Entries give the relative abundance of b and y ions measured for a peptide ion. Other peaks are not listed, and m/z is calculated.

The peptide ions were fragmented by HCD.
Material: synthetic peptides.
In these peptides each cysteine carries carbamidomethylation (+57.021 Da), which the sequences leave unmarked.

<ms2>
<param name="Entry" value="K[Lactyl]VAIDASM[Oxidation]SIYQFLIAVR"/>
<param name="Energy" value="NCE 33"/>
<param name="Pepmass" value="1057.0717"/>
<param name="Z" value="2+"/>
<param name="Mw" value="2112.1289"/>
<MZ>371.2289 300.1918 1009.5829 345.2245 175.1190 1209.6990 458.3085 571.3926 718.4610 846.5196 1122.6670 274.1874 1629.8304 484.3130 1443.7665 1514.8036 599.3399 670.3770 1356.7344 1742.9146</MZ>
<int>999 645 445 433 270 225 188 158 143 140 112 95 90 82 70 45 42 31 28 28</int>
<assignment>"b3+" "b2+" "y8+" "y3+" "y1+" "y10+" "y4+" "y5+" "y6+" "y7+" "y9+" "y2+" "y14+" "b4+" "y12+" "y13+" "b5+" "b6+" "y11+" "y15+"</assignment>
</ms2>

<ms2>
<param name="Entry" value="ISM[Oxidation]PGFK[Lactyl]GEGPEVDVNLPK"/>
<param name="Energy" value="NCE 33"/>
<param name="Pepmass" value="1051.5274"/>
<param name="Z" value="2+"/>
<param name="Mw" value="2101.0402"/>
<MZ>244.1656 1253.6372 1067.5731 877.9516 471.2926 1453.7533 570.3610 147.1128 685.3879 1754.8960 357.2496 1010.5517 784.4564 1196.6157 348.1588 201.1234 849.4175 1657.8431 1858.8892 649.3014</MZ>
<int>999 468 269 230 209 177 172 167 166 133 89 70 66 57 53 44 38 38 36 34</int>
<assignment>"y2+" "y12+" "y10+" "y16++" "y4+" "y13+" "y5+" "y1+" "y6+" "y16+" "y3+" "y9+" "y7+" "y11+" "b3+" "b2+" "b7+" "y15+" "b17+" "b6+"</assignment>
</ms2>

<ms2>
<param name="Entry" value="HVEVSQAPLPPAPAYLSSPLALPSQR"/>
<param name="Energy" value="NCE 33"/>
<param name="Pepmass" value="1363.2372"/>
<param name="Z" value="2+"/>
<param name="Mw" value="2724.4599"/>
<MZ>751.3734 1764.9644 237.1346 487.2623 961.5101 465.2456 1975.1011 366.1772 680.3362 1499.8217 882.9858 881.5203 1667.9115 848.4261 552.2776 175.1190 1055.5844 600.3464 671.3835 968.5524 1226.6528 1168.6685 1570.8588 1878.0483 1331.7318 1058.5629</MZ>
<int>999 930 537 509 508 437 430 387 333 316 285 182 175 156 150 122 103 98 76 75 66 59 59 51 36 35</int>
<assignment>"b7+" "y17+" "b2+" "y4+" "b9+" "b4+" "y19+" "b3+" "b6+" "y14+" "y17++" "y8+" "y16+" "b8+" "b5+" "y1+" "y10+" "y5+" "y6+" "y9+" "b12+" "y11+" "y15+" "y18+" "y12+" "b10+"</assignment>
</ms2>

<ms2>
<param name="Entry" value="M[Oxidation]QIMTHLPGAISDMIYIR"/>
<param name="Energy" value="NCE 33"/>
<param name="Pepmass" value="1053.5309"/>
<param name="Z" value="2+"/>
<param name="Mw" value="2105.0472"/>
<MZ>1235.6453 1348.7294 695.3909 389.1853 276.1013 1485.7882 758.3324 1586.8359 175.1190 871.4164 1138.5925 1717.8765 897.4499 1010.5339 520.2258 621.2735 1081.5710 451.2664 810.4178 288.2030 1830.9604 743.3978 564.3504 859.4418 618.3263 1096.5278</MZ>
<int>999 173 148 136 106 104 93 71 68 61 50 44 36 29 27 25 17 15 14 13 12 11 10 10 10 8</int>
<assignment>"y11+" "y12+" "y5+" "b3+" "b2+" "y13+" "b6+" "y14+" "y1+" "b7+" "y10+" "y15+" "y7+" "y8+" "b4+" "b5+" "y9+" "y3+" "y6+" "y2+" "y16+" "y13++" "y4+" "y15++" "y11++" "b10+"</assignment>
</ms2>

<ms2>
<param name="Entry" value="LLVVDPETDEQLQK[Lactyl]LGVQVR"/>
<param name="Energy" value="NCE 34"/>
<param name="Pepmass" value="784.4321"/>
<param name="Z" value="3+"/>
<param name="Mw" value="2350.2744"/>
<MZ>558.3358 671.4199 227.1754 871.5359 999.5945 175.1190 326.2438 402.2459 1112.6786 501.3144 274.1874 540.3392 1239.6104 766.4345 425.3122 1240.7372 906.4785 1484.8068 1369.7798 867.4822 1111.5518 1585.8544</MZ>
<int>999 658 557 484 436 281 251 230 189 160 103 100 81 57 57 56 52 39 34 29 28 27</int>
<assignment>"y5+" "y6+" "b2+" "y7+" "y8+" "y1+" "b3+" "y3+" "y9+" "y4+" "y2+" "b5+" "b11+" "b7+" "b4+" "y10+" "y15++" "y12+" "y11+" "b8+" "b10+" "y13+"</assignment>
</ms2>

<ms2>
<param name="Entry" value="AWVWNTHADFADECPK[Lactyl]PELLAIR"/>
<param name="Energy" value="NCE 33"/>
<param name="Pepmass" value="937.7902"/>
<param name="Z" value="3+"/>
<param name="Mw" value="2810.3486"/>
<MZ>811.5036 1108.6725 258.1237 554.8398 585.4083 175.1190 1414.6174 1543.6600 1011.6197 1081.4850 406.2554 472.3242 359.2401 1299.5906 357.1921 900.8754 714.4509 895.4210 966.4581 506.3135 1228.5535 1277.6234 288.2030</MZ>
<int>999 799 329 135 92 92 85 76 70 69 67 63 62 60 58 46 40 36 35 34 31 23 23</int>
<assignment>"y7+" "y9+" "b2+" "y9++" "y5+" "y1+" "b12+" "b13+" "y8+" "b9+" "y7++" "y4+" "y3+" "b11+" "b3+" "b15++" "y6+" "b7+" "b8+" "y8++" "b10+" "y21++" "y2+"</assignment>
</ms2>